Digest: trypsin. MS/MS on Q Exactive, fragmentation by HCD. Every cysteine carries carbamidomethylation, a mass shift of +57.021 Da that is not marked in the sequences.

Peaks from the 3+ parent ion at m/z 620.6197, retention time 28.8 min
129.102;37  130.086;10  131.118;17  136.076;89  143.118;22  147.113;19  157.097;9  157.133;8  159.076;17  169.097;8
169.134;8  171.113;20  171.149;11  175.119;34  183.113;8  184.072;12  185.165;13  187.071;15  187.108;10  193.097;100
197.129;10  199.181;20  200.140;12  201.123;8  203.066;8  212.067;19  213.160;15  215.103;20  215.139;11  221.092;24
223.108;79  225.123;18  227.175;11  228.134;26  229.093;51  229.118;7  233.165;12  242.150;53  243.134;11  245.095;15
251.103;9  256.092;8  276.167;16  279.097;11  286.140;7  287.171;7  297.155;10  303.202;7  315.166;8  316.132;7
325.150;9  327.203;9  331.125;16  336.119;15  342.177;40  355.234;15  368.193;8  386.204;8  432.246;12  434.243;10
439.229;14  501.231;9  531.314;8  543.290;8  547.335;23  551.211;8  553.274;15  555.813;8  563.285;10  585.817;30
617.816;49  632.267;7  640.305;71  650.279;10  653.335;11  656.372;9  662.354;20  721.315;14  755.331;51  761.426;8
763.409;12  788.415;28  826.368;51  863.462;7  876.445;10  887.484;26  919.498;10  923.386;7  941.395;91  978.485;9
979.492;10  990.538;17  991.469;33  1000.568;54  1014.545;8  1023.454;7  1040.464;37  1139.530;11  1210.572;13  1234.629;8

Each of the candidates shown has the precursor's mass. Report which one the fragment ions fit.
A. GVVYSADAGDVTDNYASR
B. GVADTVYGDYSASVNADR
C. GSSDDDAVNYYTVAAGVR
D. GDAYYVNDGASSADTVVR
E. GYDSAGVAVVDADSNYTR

Option E. Matched b and y ions by option: 5 for A, 3 for B, 1 for C, 1 for D and 16 for E.

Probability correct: 0.99
Interpreted peaks: 136.076 = Y immonium, 175.119 = y1, 193.097 = a2, 221.092 = b2, 228.134 = internal AGV, 276.167 = y2, 286.140 = internal VDA, 315.166 = internal SAGV, 327.203 = internal GVAV, 331.125 = internal DSAG, 336.119 = b3, 439.229 = y3, 551.211 = b6, 553.274 = y4, 632.267 = b7-H2O, 640.305 = y5, 650.279 = b7, 721.315 = b8, 755.331 = y6, 826.368 = y7, 923.386 = y8-H2O, 941.395 = y8, 1040.464 = y9, 1139.530 = y10, 1210.572 = y11
Looks chimeric with: LQLVEQVGEVK, 2+, precursor 621.36. Ions: 147.113 = y1, 242.150 = b2, 355.234 = b3, 432.246 = y4, 531.314 = y5, 788.415 = y7, 887.484 = y8, 1000.568 = y9